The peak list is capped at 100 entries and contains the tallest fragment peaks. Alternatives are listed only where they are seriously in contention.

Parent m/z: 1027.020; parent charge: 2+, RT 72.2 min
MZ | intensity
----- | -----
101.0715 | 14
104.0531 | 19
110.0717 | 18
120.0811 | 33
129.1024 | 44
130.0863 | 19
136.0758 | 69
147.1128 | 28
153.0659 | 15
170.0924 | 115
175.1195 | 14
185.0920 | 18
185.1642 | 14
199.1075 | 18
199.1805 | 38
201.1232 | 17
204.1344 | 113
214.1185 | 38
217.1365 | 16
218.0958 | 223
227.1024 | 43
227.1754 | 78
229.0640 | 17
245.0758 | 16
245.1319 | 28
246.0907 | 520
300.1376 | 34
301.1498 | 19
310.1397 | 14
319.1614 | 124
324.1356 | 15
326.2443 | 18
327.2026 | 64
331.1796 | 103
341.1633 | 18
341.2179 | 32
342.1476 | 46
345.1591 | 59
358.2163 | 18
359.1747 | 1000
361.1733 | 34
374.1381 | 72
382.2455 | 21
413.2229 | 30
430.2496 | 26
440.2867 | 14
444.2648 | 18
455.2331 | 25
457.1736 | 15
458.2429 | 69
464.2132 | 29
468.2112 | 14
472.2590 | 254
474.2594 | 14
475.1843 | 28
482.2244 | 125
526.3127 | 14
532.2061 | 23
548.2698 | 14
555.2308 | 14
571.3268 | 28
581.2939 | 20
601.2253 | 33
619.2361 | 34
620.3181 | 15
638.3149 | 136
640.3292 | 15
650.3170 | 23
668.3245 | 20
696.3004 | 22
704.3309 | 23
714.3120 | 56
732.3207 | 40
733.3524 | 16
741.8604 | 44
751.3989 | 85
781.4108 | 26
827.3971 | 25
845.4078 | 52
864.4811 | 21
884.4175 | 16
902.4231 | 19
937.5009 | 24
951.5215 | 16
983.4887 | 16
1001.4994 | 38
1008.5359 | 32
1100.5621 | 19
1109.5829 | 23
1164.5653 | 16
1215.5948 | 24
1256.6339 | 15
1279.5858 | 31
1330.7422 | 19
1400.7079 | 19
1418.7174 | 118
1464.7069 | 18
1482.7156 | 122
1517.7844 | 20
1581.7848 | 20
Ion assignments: y(1) = 147.11, y(2) = 204.13, y(3) = 319.16, y(4) = 482.22, y(5) = 581.29, y(6) = 638.31, y(7) = 751.40, y(8) = 864.48, y(9) = 951.52, y(10) = 1008.54, y(11) = 1109.58, y(14) = 1482.72, y(14)^2 = 741.86, y(15) = 1581.78, b(2) = 246.09, b(3) = 359.17, b(4) = 472.26, b(5) = 571.33, y(1)-H2O = 129.10, y(1)-NH3 = 130.09, y(3)-H2O = 301.15, y(4)-H2O = 464.21, y(14)-CH4SO = 1418.72, y(14)-H2O = 1464.71, y(14)-NH3^2 = 733.35, y(15)-CH4SO = 1517.78, b(2)-NH3 = 229.06, b(3)-H2O = 341.16, b(3)-NH3 = 342.15, b(4)-NH3 = 455.23, a(2) = 218.10, a(3) = 331.18, a(4) = 444.26, internal PE-CO = 199.11, internal II-CO = 199.18, internal SI = 201.12, internal MI-CO = 217.14, internal PE = 227.10, internal II = 227.18, internal MI = 245.13, internal IIV = 326.24, internal MII = 358.22, internal PEM(ox) = 374.14, internal PEM(ox)T = 475.18, internal PEM(ox)TG = 532.21, internal PEM(ox)TGS = 619.24, M immonium = 104.05, Y immonium = 136.08
Interpretation: NMIIVPEM(ox)TGSIIGVYN(deam)GK - 0.99
Molecular formula: C90H149N21O29S2
Share of listed intensity explained: 74%
Backbone bonds with an ion: 15 of 18
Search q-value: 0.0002
Taxon: Drosophila melanogaster

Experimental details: Organism: Drosophila melanogaster. Proteolysis was carried out with trypsin. Mass spectrometer Q Exactive, fragmentation HCD.